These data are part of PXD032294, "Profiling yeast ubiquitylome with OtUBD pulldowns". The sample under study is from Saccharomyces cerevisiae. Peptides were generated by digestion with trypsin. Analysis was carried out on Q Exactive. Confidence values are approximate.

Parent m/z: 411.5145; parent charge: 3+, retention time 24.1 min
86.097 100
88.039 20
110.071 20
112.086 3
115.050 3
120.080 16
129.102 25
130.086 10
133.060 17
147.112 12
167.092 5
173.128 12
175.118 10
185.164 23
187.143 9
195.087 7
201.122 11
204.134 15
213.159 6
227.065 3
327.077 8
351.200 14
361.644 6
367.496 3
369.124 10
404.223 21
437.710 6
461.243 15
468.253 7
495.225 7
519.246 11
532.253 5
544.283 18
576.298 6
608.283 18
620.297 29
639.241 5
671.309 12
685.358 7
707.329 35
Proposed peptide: DQDDRDHFGK
Conf.: 99%
Elemental formula: C50H73N17O20
Calculated mass: 1231.5218 Da
Precursor error: -0.1 ppm
Cleavages seen: 5 of 9
Organism: Saccharomyces cerevisiae
Precursor neutral mass: 1231.522 Da
Annotated peaks: 88.039 a1+, 110.071 imm(H), 112.086 imm(R-NH3), 120.080 imm(F), 129.102 y1-H2O+, 130.086 y1-NH3+, 147.112 y1+, 204.134 y2+, 227.065 b2-NH3+, 351.200 y3+, 437.710 y7++, 495.225 y8++